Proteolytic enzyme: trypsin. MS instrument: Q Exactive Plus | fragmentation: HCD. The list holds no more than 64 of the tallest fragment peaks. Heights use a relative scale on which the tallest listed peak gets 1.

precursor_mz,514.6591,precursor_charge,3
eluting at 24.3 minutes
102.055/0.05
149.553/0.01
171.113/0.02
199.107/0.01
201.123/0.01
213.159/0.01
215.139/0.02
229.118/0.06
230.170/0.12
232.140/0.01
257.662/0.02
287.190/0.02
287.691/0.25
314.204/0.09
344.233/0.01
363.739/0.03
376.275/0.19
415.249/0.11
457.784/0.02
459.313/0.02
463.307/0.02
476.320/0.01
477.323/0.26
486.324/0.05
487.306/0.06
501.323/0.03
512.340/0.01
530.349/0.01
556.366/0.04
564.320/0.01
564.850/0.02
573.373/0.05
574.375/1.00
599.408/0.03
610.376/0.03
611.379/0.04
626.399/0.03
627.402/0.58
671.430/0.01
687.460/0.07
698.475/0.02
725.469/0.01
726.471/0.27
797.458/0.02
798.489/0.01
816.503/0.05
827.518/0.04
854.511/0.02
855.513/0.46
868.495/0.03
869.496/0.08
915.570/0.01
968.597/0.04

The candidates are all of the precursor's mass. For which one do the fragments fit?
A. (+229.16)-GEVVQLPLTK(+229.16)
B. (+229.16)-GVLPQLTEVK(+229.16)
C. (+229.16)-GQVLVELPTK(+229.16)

Candidate C. Matches among the b and y ions: 6 for A, 2 for B and 14 for C.

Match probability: 0.99
Marked peaks: 102.055 imm. E, 171.113 int. PT-CO, 199.107 int. PT, 201.123 int. VE-CO, 213.159 int. VL, 229.118 int. VE, 230.170 tag ion, 287.190 b1, 287.691 y3²⁺, 344.233 y4²⁺, 376.275 y1, 415.249 b2, 459.313 y2-H2O, 477.323 y2, 486.324 a3, 556.366 y3-H2O, 574.375 y3, 599.408 a4, 610.376 b4-NH3, 627.402 b4, 687.460 y4, 698.475 a5, 726.471 b5, 798.489 y5-H2O, 816.503 y5, 827.518 a6, 855.513 b6, 915.570 y6, 968.597 b7